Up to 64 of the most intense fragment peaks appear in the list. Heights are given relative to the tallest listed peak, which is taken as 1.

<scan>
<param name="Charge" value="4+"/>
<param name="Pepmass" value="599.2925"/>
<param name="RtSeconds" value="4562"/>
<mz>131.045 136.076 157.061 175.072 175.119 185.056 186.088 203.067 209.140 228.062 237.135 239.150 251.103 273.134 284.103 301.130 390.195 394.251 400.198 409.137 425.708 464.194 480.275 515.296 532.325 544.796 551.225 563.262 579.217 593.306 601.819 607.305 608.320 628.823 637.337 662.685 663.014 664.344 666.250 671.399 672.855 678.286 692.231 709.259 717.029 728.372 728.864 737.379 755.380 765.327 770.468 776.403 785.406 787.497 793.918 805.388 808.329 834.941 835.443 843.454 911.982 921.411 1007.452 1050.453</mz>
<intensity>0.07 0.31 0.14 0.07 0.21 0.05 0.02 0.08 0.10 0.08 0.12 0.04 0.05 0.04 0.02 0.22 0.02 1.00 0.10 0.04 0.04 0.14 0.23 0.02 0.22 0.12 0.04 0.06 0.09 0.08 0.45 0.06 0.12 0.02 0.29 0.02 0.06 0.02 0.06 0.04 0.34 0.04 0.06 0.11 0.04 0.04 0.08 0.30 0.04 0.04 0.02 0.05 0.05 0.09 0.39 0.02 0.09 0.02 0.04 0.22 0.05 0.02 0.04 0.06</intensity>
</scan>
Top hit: [Carbamyl]-SDYYHVLEAANEGDVRPFIR (confident)
Error: +0.4 ppm | Matched intensity: 86% | Source protein: Protein adenylyltransferase FICD (FICD, Q9BVA6) | Organism: Homo sapiens | Observed mass: 2393.141 Da
Peak annotations:
131.045 b1
136.076 immonium Y
175.119 y1
186.088 internal AN
209.140 internal HV-CO
228.062 b2-H2O
237.135 internal HV
273.134 internal YH-CO
301.130 internal YH
394.251 y6^2
400.198 internal YHV
409.137 b3
464.194 internal YYH
480.275 y8^2
515.296 y4-NH3
532.325 y4
544.796 y9^2
563.262 internal YYHV
579.217 internal DYYH
593.306 y10-NH3^2
601.819 y10^2
608.320 y16^3
628.823 y11-NH3^2
637.337 y11^2
662.685 y17^3
664.344 y12-NH3^2
671.399 y5-NH3
672.855 y12^2
709.259 b5
717.029 y18^3
728.372 y13-H2O^2
728.864 y13-NH3^2
737.379 y13^2
755.380 y19^3
770.468 y6-NH3
785.406 y14-NH3^2
787.497 y6
793.918 y14^2
808.329 b6
834.941 y15-NH3^2
835.443 y15-NH3^2 isotope
843.454 y15^2
911.982 y16^2
921.411 b7
1050.453 b8

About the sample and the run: The sample under study is from Homo sapiens. Experimental condition: method: LC-MS/MS Q Exactive. Digestion of the proteins employed trypsin. Fragmentation type: HCD.